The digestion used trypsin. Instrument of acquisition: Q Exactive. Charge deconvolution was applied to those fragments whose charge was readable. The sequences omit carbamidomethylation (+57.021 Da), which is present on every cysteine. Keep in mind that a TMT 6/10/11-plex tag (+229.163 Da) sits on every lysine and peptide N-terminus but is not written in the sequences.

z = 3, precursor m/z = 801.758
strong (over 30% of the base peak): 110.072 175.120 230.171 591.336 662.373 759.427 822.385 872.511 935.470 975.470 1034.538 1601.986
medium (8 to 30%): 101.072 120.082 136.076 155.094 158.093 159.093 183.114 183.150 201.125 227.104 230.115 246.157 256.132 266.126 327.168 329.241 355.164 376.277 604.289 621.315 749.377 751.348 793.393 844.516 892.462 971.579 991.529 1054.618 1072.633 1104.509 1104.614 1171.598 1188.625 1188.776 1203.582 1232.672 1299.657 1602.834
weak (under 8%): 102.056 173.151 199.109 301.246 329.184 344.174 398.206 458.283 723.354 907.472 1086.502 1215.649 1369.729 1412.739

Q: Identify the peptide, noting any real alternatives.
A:
  DYNEALVHQIVVAYQANAR: confident

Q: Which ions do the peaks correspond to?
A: imm. H = 110.072, b6 = 935.470, b5 = 822.385, cleaved tag = 230.171, b7 = 1034.538, y1 = 175.120, y9 = 991.529, b9 = 1299.657, b4 = 751.348, y8 = 892.462, y11 = 1232.672, y10 = 1104.614, b8 = 1171.598, imm. Y = 136.076, y7 = 793.393, imm. Q = 101.072, y2 = 246.157, b3-H2O = 604.289, y1-NH3 = 158.093, imm. E = 102.056, b10 = 1412.739, a4 = 723.354, a6 = 907.472, y11-NH3 = 1215.649, y12 = 1369.729
Another precursor seems to contribute: VFDAPIVTQVEPEQPYWR, charge 3, m/z 801.76; its peaks: b3 = 591.336, y4 = 621.315, b4 = 662.373, y5 = 749.377, b5 = 759.427, b6 = 872.511, b7 = 971.579, y7 = 975.470, b8 = 1072.633, y8 = 1104.509, y9 = 1203.582